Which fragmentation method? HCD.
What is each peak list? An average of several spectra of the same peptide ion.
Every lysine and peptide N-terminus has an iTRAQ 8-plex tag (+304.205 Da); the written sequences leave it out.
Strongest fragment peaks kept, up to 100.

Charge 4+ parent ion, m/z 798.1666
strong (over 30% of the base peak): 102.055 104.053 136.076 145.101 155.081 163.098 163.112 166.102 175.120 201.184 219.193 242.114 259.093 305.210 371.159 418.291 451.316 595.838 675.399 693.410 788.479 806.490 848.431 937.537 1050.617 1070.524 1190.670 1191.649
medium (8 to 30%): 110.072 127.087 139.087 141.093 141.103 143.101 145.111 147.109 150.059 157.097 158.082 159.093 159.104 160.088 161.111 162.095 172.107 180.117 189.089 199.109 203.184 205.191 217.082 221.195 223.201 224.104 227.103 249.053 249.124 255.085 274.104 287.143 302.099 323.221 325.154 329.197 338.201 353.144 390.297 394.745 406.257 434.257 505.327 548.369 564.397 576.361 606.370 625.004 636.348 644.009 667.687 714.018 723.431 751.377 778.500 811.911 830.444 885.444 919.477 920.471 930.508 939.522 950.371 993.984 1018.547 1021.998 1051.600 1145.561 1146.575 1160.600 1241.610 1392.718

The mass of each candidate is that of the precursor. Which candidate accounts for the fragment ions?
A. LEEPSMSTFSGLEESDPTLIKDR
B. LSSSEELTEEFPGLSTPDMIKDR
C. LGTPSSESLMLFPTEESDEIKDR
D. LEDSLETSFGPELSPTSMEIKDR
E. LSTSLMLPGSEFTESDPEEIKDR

It's E: LSTSLMLPGSEFTESDPEEIKDR.

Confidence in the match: confident, 99%
Labelled peaks:
imm(M) 104.053
b6 937.537
y7 2+ 595.838
b5 806.490
y7 1190.670
y1 175.120
b4 693.410
y16 2+ 1070.524
b7 1050.617
intact tag 305.210
internal PGSE 371.159
b4-H2O 675.399
b5-H2O 788.479
imm(E) 102.055
internal PGS 242.114
b1 418.291
b2 505.327
y16 3+ 714.018
y11 2+ 811.911
y12 2+ 885.444
y15 2+ 1021.998
internal PGS-H2O 224.104
y9 1392.718
a5 778.500
internal GSE 274.104
a1 390.297
b3 606.370